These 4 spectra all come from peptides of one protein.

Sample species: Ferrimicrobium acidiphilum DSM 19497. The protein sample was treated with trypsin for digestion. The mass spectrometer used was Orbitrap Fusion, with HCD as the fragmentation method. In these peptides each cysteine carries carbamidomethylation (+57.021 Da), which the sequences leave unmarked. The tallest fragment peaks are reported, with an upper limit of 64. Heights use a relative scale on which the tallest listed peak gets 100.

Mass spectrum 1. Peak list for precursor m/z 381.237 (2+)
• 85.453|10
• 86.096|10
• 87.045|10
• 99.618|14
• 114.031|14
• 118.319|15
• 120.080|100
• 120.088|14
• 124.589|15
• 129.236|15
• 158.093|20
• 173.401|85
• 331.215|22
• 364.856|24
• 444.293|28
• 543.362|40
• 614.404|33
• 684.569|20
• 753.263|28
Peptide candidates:
1. FAVIGVR, very high, 99%
Fragment annotation:
* 120.080 = immonium F
* 543.362 = y5
* 614.404 = y6
* 444.293 = y4
* 331.215 = y3
* 158.093 = y1-NH3
* 86.096 = immonium L/I

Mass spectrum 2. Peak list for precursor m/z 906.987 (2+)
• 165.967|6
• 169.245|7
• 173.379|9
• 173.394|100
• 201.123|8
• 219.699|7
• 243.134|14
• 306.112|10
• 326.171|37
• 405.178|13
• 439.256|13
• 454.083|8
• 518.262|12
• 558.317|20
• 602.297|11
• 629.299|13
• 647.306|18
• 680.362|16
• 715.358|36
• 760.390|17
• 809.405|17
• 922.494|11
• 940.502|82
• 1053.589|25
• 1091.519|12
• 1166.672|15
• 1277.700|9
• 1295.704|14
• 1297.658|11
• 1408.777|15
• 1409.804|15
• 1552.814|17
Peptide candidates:
1. SSMVLELLPKPEVEEL, very high, 99%
Fragment annotation:
* 940.502 = y8
* 326.171 = int(PEV)
* 715.358 = y6
* 1053.589 = y9
* 647.306 = b6
* 760.390 = b7
* 1552.814 = b14
* 680.362 = int(PKPEVE)
* 1166.672 = y10
* 1408.777 = y12
* 1295.704 = y11
* 243.134 = y2-H2O
* 629.299 = b6-H2O
* 405.178 = b4
* 518.262 = b5
* 922.494 = y8-H2O
* 306.112 = b3
* 1277.700 = y11-H2O

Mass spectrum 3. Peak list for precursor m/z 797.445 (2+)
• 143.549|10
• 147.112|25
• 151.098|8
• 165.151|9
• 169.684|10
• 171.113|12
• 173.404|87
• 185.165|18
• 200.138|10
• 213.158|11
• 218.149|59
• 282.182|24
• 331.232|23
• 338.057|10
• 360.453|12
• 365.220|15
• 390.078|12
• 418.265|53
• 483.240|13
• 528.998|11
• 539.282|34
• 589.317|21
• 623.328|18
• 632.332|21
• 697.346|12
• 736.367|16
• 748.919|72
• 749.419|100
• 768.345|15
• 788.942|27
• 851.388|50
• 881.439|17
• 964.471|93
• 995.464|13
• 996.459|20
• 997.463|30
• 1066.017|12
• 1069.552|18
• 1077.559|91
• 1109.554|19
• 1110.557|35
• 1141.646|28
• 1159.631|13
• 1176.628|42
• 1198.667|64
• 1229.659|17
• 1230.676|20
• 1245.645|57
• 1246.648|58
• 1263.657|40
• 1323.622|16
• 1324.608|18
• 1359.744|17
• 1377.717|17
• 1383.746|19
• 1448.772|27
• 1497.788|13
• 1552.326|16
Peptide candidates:
1. PPGINQEDLLVSIAK, very high, 99%
Fragment annotation:
* 749.419 = y14 2+ M+1
* 964.471 = b9
* 1077.559 = b10
* 748.919 = y14 2+
* 218.149 = y2
* 1246.648 = b12-NH3
* 1245.645 = b12-H2O
* 418.265 = y4
* 851.388 = b8
* 1176.628 = b11
* 1263.657 = b12
* 788.942 = precursor-NH3 2+
* 147.112 = y1
* 331.232 = y3
* 589.317 = b6-H2O
* 185.165 = int(LV-CO)
* 1229.659 = y11
* 736.367 = b7
* 365.220 = b4
* 171.113 = int(GI)
* 213.158 = int(LV)
* 200.138 = y2-H2O

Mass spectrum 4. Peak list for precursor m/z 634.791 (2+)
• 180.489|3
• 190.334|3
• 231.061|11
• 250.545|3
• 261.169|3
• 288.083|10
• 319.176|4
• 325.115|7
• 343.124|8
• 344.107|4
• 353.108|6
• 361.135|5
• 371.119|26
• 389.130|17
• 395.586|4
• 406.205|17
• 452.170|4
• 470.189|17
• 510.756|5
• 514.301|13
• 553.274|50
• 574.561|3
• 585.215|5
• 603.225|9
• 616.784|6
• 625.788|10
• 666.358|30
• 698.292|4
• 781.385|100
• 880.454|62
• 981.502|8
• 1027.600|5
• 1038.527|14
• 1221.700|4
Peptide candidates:
1. DDGTVDIFSSGR, very high, 99%
Fragment annotation:
* 781.385 = y7
* 880.454 = y8
* 553.274 = y5
* 666.358 = y6
* 371.119 = b4-H2O
* 470.189 = b5-H2O
* 389.130 = b4
* 406.205 = y4
* 1038.527 = y10
* 231.061 = b2
* 288.083 = b3
* 625.788 = precursor-H2O 2+
* 603.225 = b6
* 981.502 = y9
* 361.135 = a4
* 510.756 = y10-H2O 2+
* 585.215 = b6-H2O
* 319.176 = y3

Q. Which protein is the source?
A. AAA ATPase forming ring-shaped complexes (mpa, A0A0D8FXC0).

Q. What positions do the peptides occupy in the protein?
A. DDGTVDIFSSGR (101-112), FAVIGVR (139-145), SSMVLELLPKPEVEEL (201-216), PPGINQEDLLVSIAK (512-526).

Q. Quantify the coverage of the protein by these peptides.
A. 9% coverage, from 50 of 582 residues.